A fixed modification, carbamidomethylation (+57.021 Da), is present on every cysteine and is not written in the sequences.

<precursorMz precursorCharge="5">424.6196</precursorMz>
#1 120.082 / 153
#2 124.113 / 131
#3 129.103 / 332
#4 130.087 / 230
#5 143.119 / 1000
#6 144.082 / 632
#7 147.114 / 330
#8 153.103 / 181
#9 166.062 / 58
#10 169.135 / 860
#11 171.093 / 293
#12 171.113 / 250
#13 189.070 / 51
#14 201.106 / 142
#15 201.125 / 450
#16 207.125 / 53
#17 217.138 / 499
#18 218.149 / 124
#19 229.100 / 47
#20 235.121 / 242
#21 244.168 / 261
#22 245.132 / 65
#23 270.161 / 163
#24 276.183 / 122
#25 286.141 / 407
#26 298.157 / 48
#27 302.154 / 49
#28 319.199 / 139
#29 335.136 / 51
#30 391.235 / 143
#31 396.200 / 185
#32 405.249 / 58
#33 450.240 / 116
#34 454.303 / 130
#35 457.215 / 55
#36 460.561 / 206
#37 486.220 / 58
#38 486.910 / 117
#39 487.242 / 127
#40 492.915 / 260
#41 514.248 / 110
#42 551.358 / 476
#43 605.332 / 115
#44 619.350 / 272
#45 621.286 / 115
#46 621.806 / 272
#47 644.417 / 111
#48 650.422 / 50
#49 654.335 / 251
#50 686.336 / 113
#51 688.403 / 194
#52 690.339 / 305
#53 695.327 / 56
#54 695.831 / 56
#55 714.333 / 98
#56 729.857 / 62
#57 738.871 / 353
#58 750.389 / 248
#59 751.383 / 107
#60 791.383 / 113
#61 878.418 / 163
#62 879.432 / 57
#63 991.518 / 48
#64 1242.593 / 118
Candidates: {"IMGLDLPHGGHLSHGFMTAK": "99%"}
Elemental formula: C94H147N27O25S2 | Calculated mass: 2118.0503 Da | Error: +5.3 ppm | Share of listed intensity explained: 43% | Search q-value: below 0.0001
Annotation: 120.082 = F immonium, 129.103 = y1-H2O, 130.087 = y1-NH3, 147.114 = y1, 201.125 = y2-NH3, 217.138 = a2, 218.149 = y2, 245.132 = b2, 286.141 = int. GLD, 302.154 = b3, 319.199 = y3, 396.200 = y7++, 450.240 = y4, 460.561 = y13+++, 486.220 = int. PHGGH, 487.242 = b10-H2O++, 492.915 = y14+++, 621.806 = y12++, 654.335 = y6, 690.339 = y13++, 729.857 = y14-H2O++, 738.871 = y14++, 791.383 = y7, 878.418 = y8, 991.518 = b10, 1242.593 = y12

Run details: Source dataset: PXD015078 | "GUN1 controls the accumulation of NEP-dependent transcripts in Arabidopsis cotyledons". Taxon: Arabidopsis thaliana. Sample conditions: strain: Col-0; genotype: wild type; material: seedlings (cotyledons); treatment: lincomycin; time: 6 days after sowing; extract: soluble protein fraction. The sample was digested using trypsin. For these measurements the instrument was Q Exactive.